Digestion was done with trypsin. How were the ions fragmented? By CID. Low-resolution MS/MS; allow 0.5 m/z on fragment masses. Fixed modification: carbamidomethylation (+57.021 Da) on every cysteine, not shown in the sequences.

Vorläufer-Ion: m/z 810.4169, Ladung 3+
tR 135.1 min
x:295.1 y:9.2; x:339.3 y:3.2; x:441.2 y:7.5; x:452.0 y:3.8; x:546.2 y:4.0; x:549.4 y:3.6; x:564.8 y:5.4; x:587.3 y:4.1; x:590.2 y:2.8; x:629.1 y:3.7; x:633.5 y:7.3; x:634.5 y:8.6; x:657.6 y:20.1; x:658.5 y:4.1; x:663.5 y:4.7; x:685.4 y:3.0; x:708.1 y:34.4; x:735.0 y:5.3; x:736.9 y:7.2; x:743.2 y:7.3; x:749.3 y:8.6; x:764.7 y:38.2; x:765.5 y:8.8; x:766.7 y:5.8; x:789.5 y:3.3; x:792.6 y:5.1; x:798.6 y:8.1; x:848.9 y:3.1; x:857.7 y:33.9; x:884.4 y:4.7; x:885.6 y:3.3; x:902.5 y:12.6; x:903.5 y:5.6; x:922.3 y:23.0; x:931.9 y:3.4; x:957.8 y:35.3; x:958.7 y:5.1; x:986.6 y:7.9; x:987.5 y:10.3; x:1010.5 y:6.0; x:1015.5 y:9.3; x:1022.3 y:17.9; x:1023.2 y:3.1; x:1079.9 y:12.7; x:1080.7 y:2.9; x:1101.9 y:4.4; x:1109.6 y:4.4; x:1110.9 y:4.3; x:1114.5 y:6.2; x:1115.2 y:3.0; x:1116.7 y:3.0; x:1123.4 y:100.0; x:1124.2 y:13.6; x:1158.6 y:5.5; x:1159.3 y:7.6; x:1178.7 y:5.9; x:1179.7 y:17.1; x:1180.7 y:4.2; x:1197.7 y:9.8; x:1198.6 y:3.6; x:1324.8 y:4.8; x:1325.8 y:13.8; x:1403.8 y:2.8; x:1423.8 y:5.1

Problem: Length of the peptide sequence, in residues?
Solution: A total of 22 residues.

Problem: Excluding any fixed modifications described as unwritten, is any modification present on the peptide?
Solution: No reportable modification.

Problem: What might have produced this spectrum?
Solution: LASDEAEWITGQIIHSEGGFIR, good

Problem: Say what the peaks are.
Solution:
  1123.4 y20^2+
  764.7 y14^2+ or b14^2+
  957.8 y17^2+
  708.1 y13^2+ or b13^2+
  857.7 y15^2+
  922.3 y16^2+
  657.6 y12^2+
  1022.3 y18^2+
  1079.9 y19^2+
  902.5 y8 or b8
  987.5 a9
  1015.5 b9 or y9
  765.5 y7
  749.3 y20^3+
  1158.6 y21^2+
  587.3 b6
  629.1 y11^2+
  549.4 y5

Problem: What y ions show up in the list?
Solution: y5, y7, y11, y12, y15, y16, y17, y18, y19, y20 and y21.

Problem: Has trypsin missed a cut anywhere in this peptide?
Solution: It has none.